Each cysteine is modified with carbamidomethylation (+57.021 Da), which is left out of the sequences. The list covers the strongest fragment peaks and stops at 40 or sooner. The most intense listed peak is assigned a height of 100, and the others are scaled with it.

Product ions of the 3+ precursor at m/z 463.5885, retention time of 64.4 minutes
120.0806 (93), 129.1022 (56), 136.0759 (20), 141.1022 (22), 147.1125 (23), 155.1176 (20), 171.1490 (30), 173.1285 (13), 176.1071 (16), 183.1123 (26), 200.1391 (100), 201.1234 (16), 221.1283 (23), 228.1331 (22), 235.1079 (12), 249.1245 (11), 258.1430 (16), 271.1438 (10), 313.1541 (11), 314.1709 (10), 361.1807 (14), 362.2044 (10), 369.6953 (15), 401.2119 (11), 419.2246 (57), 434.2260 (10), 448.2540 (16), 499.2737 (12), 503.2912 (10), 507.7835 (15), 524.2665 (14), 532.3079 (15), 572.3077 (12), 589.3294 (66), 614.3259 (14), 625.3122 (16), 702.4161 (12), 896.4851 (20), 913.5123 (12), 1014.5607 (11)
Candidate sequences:
* NLFTQT[Dehydrated]LGLGSQK [0.80]
* NLFT[Dehydrated]QTLGLGSQK [0.05]
Species: Mus musculus; Neutral mass: 1387.744 Da
Peak assignments, taking the likeliest candidate:
120.0806 93 imm. F
129.1022 56 y1-H2O
136.0759 20 n/a
141.1022 22 n/a
147.1125 23 y1
155.1176 20 n/a
171.1490 30 n/a
173.1285 13 n/a
176.1071 16 n/a
183.1123 26 n/a
200.1391 100 a2
201.1234 16 n/a
221.1283 23 FT-CO internal
228.1331 22 b2
235.1079 12 n/a
249.1245 11 FT internal
258.1430 16 y2-NH3
271.1438 10 n/a
313.1541 11 n/a
314.1709 10 n/a
361.1807 14 n/a
362.2044 10 y3
369.6953 15 n/a
401.2119 11 y4-H2O
419.2246 57 y4
434.2260 10 n/a
448.2540 16 y9-H2O^2
499.2737 12 y10-NH3^2
503.2912 10 n/a
507.7835 15 y10^2
524.2665 14 n/a
532.3079 15 y5
572.3077 12 y6-NH3
589.3294 66 y6
614.3259 14 n/a
625.3122 16 n/a
702.4161 12 y7
896.4851 20 y9-NH3
913.5123 12 y9
1014.5607 11 y10

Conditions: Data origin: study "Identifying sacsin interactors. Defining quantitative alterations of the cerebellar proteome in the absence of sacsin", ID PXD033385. Organisms in this study: Homo sapiens and Mus musculus. Sample details: strain: C57BL/6; material: cerebellum; genotype: Sacs knockout; extract: whole tissue lysate (8 M urea); method: Orbitrap Exploris 480. The protease here was trypsin. MS/MS fragmentation: HCD.